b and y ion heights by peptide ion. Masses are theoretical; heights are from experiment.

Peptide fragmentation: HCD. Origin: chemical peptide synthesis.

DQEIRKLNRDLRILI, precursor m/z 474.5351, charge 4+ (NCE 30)
132.10 : 40 y1
244.09 : 80 b2
373.14 : 10 b3
470.64 : 80 y11^3
506.82 : 100 y8^2
508.33 : 280 y12^3
513.29 : 20 b12^3
551.35 : 999 y13^3
563.36 : 110 y9^2
577.33 : 30 b9^2
594.04 : 180 y14^3
627.41 : 50 y10^2

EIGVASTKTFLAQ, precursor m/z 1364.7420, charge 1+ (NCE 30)
147.08 : 80 y1
218.11 : 100 y2
243.13 : 110 b2
300.16 : 310 b3
331.20 : 80 y3
399.22 : 300 b4
470.26 : 310 b5
478.27 : 100 y4
557.29 : 130 b6
658.34 : 230 b7
707.41 : 699 y6
786.44 : 230 b8
808.46 : 280 y7
887.48 : 999 b9
895.49 : 320 y8
966.53 : 280 y9
1034.55 : 709 b10
1122.62 : 210 y11
1147.64 : 619 b11
1218.67 : 529 b12

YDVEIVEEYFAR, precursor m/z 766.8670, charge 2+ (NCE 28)
175.12 : 40 y1
246.16 : 50 y2
279.10 : 390 b2
378.17 : 200 b3
393.22 : 70 y3
457.22 : 60 y7^2
507.21 : 380 b4
556.29 : 150 y4
578.29 : 10 y9^2
620.29 : 170 b5
627.82 : 20 y10^2
685.33 : 200 y5
719.36 : 40 b6
814.37 : 579 y6
848.40 : 20 b7
913.44 : 999 y7
977.45 : 10 b8
1026.53 : 529 y8
1155.57 : 440 y9
1254.64 : 130 y10
1369.66 : 60 y11

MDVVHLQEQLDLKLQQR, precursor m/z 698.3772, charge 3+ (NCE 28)
247.07 : 333 b2
303.18 : 48 y2
336.71 : 95 y5^2
346.14 : 476 b3
393.25 : 476 y6^2
431.24 : 143 y3
445.21 : 48 b4
450.77 : 95 y7^2
507.31 : 48 y8^2
540.76 : 95 b9^2
544.32 : 476 y4
582.27 : 143 b5
635.86 : 48 y10^2
672.42 : 238 y5
695.35 : 143 b6
699.89 : 285 y11^2
756.43 : 571 y12^2
785.50 : 143 y6
823.41 : 95 b7
824.96 : 999 y13^2
874.49 : 333 y14^2
900.53 : 238 y7
924.03 : 95 y15^2
952.46 : 95 b8
981.54 : 190 y16^2
1013.61 : 95 y8
1080.51 : 95 b9
1308.63 : 190 b11
1421.71 : 48 b12

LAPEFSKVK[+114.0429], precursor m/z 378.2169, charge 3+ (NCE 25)
185.13 : 500 b2
261.16 : 200 y1
282.18 : 20 b3
360.22 : 150 y2
361.71 : 30 y5^2
474.76 : 999 y7^2
488.32 : 70 y3
510.28 : 80 y8^2
575.35 : 230 y4
722.42 : 699 y5
851.46 : 370 y6